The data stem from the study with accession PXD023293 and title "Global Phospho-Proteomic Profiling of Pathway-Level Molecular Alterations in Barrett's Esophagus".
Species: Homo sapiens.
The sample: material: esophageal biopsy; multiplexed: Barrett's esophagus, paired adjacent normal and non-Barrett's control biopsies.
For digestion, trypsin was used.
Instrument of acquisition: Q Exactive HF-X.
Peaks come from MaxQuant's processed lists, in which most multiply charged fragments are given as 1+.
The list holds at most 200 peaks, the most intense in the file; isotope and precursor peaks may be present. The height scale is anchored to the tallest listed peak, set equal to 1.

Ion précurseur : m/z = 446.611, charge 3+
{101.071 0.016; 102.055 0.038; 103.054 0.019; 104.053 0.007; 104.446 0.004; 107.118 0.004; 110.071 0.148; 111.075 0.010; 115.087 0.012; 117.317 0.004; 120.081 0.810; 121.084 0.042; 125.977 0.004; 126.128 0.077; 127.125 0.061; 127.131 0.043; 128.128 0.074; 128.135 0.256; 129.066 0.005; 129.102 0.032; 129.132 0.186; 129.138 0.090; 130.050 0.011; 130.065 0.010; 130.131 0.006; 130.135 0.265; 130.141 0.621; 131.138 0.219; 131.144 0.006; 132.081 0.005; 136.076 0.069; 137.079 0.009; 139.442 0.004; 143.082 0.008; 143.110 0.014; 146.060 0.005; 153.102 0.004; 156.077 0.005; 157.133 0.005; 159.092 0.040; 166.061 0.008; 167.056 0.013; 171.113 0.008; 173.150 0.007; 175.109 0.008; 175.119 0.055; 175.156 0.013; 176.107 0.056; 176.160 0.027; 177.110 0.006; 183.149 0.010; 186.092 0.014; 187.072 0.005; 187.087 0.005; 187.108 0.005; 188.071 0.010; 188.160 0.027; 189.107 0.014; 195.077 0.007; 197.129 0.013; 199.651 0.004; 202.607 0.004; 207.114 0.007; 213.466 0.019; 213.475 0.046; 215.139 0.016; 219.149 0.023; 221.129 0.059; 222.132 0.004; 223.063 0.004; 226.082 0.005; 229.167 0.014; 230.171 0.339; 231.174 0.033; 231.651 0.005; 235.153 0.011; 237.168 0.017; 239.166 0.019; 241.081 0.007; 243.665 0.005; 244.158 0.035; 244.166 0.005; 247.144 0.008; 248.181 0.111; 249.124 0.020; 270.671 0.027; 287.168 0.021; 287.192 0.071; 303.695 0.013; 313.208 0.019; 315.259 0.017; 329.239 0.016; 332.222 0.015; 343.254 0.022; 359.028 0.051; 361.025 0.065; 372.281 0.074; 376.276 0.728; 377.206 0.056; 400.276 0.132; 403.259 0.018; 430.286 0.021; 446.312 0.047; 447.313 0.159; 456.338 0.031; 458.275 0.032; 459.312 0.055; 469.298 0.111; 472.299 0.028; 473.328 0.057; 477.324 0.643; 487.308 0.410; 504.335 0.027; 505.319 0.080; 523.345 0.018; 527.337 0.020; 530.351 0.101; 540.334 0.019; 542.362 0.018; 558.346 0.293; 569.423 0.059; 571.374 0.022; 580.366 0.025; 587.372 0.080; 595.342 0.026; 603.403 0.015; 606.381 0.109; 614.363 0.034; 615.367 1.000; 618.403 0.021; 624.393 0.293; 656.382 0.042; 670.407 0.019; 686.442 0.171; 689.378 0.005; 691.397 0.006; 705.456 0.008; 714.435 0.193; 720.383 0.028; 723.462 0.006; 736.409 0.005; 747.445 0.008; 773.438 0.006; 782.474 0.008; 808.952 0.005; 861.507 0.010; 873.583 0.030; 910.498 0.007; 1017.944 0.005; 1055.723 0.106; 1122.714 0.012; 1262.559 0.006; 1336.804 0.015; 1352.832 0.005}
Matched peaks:
ion	m/z
y1 +K(+229.16)	376.276
y2 +T	477.324
y2++	239.166
y3 +F	624.393
y4 +V	723.462
b1 +(+229.16)-G	287.192
b2 +L	400.276
b3 +S	487.308
b4 +A	558.346
b5 +G	615.367
b6 +V	714.435
b7 +F	861.507
y3-H2O	606.381
y3-H2O++	303.695
y4-H2O	705.456
b3-H2O	469.298
b4-H2O	540.334
a2	372.281
a3	459.312
a4	530.351
a5	587.372
a6	686.442
AG-CO internal	101.071
AG internal	129.066
VF-CO internal	219.149
FT-CO internal	221.129
VF internal	247.144
FT internal	249.124
imm(F)	120.081
tag ion	230.171
tag reporter	126.128
tag reporter	127.125
tag reporter	127.131
tag reporter	128.128
tag reporter	128.135
tag reporter	129.132
tag reporter	129.138
tag reporter	130.131
tag reporter	130.135
tag reporter	130.141
tag reporter	131.138
tag reporter	131.144
imm(F) isotope	121.084
FT-CO internal isotope	222.132
tag ion isotope	231.174
Sequence: (+229.16)-GLSAGVFTK(+229.16) (99%)
Calculated mass: 1336.8120 Da
Protein match: Aldehyde dehydrogenase 1A1 (ALDH1A1, P00352)
Residues: 427-435